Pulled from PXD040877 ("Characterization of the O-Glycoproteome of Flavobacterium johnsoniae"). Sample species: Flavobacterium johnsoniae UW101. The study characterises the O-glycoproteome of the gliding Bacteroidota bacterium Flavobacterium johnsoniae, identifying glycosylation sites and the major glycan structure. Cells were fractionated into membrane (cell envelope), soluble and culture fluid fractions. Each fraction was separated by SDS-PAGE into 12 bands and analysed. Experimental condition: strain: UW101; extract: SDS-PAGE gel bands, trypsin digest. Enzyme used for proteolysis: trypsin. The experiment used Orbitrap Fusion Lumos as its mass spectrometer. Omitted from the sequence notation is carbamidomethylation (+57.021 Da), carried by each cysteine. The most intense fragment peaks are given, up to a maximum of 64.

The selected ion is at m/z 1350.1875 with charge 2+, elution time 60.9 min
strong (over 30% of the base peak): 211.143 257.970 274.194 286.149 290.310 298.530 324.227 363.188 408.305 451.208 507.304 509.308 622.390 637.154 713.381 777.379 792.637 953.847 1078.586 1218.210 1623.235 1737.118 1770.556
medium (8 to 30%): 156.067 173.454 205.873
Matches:
  (+26.02)-IALGQIESGIAGGVDSISDIPM(+15.99)AVSEK - doubtful
Measured neutral mass: 2698.360 Da
Annotated peaks:
777.379	y7
713.381	y7-CH4SO
509.308	b5
622.390	b6
211.143	b2
363.188	y3
324.227	b3